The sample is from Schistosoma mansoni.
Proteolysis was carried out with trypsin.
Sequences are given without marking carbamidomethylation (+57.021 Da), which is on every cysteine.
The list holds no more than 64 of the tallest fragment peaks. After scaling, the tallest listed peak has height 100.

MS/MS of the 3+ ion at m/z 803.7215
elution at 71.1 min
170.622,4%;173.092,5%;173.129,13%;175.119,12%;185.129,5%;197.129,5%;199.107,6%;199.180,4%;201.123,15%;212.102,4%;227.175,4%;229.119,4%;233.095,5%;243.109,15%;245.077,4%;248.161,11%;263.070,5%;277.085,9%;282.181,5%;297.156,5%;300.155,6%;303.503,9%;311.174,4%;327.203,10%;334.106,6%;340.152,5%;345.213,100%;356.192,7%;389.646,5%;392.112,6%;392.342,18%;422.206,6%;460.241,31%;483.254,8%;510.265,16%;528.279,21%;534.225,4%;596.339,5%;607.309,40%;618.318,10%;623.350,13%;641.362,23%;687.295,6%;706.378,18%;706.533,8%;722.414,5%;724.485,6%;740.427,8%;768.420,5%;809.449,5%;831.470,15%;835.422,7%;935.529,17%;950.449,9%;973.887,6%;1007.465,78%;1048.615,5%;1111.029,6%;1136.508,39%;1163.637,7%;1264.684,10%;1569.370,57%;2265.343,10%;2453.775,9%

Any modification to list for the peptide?
Yes, this peptide carries oxidation on M13.

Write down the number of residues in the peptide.
23 amino acid residues.

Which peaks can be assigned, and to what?
248.161 -> y2+ +TK; 345.213 -> y3+ +P; 460.241 -> y4+ +D; 607.309 -> y5+ +F; 706.378 -> y6+ +V; 835.422 -> y7+ +E; 950.449 -> y8+ +D; 1007.465 -> y9+ +G; 1136.508 -> y10+ +E; 173.092 -> b2+ +AT; 528.279 -> b6+; 641.362 -> b7+ +I; 740.427 -> b8+ +V; 327.203 -> y3-H2O+; 212.102 -> b3-H2O+; 510.265 -> b6-H2O+; 623.350 -> b7-H2O+; 722.414 -> b8-H2O+; 809.449 -> b9-H2O+; 173.129 -> int(SL-CO); 185.129 -> int(LA); 199.107 -> int(PT); 199.180 -> int(LI-CO); 201.123 -> int(SL); 227.175 -> int(LI); 229.119 -> int(EV); 243.109 -> int(GGQ); 245.077 -> int(DE); 263.070 -> int(DM[+15.9949]); 277.085 -> int(M[+15.9949]E); 300.155 -> int(LAD); 334.106 -> int(ADM[+15.9949]); 356.192 -> int(GGQL); 392.112 -> int(DM[+15.9949]E)

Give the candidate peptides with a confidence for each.
  ATGGQLIVSLADM[+15.9949]EGDEVFDPTK (secure)
Probably mixed in: ITETDIYNLVATVR [z=2] - 175.119 -> y1+; 935.529 -> y8+; 1048.615 -> y9+; 1163.637 -> y10+; 1264.684 -> y11+